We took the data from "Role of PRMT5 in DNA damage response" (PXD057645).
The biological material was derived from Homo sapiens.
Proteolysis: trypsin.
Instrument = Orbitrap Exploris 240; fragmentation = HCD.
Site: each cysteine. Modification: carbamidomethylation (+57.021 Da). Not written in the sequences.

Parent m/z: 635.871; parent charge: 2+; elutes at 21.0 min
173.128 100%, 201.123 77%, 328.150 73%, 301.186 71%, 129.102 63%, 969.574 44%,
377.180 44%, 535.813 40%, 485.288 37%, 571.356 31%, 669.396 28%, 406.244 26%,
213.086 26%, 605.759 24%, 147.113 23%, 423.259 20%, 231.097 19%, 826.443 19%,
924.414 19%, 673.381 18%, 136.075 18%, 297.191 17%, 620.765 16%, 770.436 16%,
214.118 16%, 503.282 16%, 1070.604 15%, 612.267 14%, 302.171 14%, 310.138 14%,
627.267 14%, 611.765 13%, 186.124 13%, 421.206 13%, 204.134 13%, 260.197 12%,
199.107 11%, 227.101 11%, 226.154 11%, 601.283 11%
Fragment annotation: 147.113: y1 | 204.134: y2 | 301.186: y3 | 503.282: y5 | 673.381: y7 | 969.574: y10 | 485.288: y10 2+ | 535.813: y11 2+ | 201.123: b2 | 302.171: b3 | 669.396: b7 | 129.102: y1-H2O | 186.124: y2-H2O | 173.128: a2 | 199.107: int. TP | 297.191: int. PAK
Proposed sequence: TVTPAKAVTTPGK - 99%
PTMs: none
Elemental formula: C56H99N15O18
Monoisotopic mass: 1269.7293 Da
Explained intensity: 54%
Cleavages seen: 8 of 12
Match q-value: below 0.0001
Species: Homo sapiens